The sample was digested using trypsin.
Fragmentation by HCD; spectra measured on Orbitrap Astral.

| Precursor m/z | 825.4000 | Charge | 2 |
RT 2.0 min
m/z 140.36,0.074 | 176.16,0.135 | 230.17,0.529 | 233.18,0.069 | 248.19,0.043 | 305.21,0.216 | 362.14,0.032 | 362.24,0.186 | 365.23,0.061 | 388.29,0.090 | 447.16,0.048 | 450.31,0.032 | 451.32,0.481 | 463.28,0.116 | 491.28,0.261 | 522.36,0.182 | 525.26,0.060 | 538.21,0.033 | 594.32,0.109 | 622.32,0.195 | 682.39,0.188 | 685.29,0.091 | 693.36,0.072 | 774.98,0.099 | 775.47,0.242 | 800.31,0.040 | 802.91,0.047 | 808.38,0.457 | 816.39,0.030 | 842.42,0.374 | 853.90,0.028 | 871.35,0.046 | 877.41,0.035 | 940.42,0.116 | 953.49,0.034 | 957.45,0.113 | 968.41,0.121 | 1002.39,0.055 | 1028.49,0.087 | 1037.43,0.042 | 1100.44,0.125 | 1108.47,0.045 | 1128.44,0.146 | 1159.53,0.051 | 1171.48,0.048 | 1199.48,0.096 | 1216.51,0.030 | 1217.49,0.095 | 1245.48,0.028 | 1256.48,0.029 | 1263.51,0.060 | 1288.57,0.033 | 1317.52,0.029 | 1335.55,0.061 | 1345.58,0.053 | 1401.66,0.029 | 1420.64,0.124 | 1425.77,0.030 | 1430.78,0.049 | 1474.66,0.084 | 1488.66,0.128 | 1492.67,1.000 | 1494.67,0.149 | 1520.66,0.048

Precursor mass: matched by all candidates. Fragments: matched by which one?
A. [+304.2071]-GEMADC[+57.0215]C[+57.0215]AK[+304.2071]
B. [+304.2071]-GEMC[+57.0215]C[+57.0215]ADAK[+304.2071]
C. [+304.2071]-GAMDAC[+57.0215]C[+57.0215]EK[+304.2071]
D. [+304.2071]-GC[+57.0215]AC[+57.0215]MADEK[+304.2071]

A = [+304.2071]-GEMADC[+57.0215]C[+57.0215]AK[+304.2071]. Matched b and y ions: 16 for A, 10 for B, 4 for C and 4 for D.

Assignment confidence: confident, 99%
Annotation:
| m/z | ion |
|---|---|
| 451.32 | y1 |
| 522.36 | y2 |
| 682.39 | y3 |
| 842.42 | y4 |
| 957.45 | y5 |
| 1028.49 | y6 |
| 1159.53 | y7 |
| 1288.57 | y8 |
| 362.24 | b1 |
| 491.28 | b2 |
| 622.32 | b3 |
| 693.36 | b4 |
| 808.38 | b5 |
| 968.41 | b6 |
| 1128.44 | b7 |
| 1199.48 | b8 |
| 940.42 | y5-NH3 |
| 463.28 | a2 |
| 594.32 | a3 |
| 1100.44 | a7 |
| 1171.48 | a8 |
| 816.39 | prec-H2O^2 |
| 305.21 | whole tag |